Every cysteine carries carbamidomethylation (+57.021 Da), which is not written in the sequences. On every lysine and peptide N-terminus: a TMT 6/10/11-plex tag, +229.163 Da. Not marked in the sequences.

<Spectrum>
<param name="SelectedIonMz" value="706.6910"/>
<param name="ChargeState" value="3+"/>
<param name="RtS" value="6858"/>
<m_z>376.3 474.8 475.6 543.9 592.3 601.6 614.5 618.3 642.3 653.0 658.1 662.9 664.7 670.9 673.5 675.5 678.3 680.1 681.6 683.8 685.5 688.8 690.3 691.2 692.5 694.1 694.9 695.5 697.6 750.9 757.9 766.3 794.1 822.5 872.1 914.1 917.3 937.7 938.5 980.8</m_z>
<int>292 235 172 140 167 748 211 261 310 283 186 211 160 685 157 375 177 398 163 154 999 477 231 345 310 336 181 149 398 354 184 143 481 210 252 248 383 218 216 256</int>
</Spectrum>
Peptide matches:
  FPGGLSEPEEDIGDTAVR (confidence 0.90)
Calculated mass: 2117.0480 Da
Precursor mass error: +1.5 ppm
Share of listed intensity explained: 26%
Bond coverage: 3 of 17
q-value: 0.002
Source protein: Nucleoside diphosphate-linked moiety X motif 6 (NUDT6, P53370)
Organism: Homo sapiens
Residues whose order the peaks leave open: F1-G4, L5-E7, P8-I12, G13-R18
Annotated peaks: 601.6 -> y11++, 618.3 -> y6, 685.5 -> b11-H2O++, 750.9 -> b12++, 766.3 -> y14++, 914.1 -> b16-H2O++, 917.3 -> b7

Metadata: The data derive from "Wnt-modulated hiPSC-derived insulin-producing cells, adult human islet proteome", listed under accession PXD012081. In terms of species, the sample is from Homo sapiens. The sample: run type: fraction series; material: hiPSC-derived pancreatic endocrine cells and adult pancreatic islets (mixed in TMT pool); extract: basic pH reversed-phase peptide fraction. Peptides were generated by digestion with trypsin. Instrument used: Orbitrap Fusion. Fragmentation used: CID. Fragments were measured at unit resolution, so match them within 0.5 m/z.